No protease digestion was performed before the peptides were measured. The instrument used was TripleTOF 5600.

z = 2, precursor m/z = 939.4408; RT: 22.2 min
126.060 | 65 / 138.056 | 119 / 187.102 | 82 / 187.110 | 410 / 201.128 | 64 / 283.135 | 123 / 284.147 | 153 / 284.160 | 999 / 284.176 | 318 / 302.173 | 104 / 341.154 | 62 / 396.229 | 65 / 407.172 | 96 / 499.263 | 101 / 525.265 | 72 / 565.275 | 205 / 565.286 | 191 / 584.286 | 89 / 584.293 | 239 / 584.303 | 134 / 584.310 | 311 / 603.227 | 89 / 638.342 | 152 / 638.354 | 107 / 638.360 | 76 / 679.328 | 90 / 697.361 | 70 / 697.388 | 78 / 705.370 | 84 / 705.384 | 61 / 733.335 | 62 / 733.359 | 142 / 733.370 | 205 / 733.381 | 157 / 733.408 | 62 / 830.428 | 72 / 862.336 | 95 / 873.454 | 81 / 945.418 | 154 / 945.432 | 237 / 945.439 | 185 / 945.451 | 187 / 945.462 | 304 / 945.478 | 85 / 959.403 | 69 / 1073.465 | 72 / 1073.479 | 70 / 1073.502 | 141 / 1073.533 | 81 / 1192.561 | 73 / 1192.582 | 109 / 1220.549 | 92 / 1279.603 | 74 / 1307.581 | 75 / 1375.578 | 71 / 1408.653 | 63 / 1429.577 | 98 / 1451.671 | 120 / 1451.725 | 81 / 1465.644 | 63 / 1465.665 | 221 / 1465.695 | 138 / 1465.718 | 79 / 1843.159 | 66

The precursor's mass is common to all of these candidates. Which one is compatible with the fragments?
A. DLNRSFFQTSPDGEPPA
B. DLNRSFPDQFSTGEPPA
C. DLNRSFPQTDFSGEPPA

B

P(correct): 0.99
Fragment matches: 187.110 (y2), 284.160 (y3), 499.263 (b4), 705.370 (a6), 733.335 (b13 2+), 733.359 (b6), 830.428 (b7), 945.439 (b8), 1073.502 (b9), 1220.549 (b10), 1279.603 (a11), 1307.581 (b11), 1408.653 (b12), 1465.665 (b13)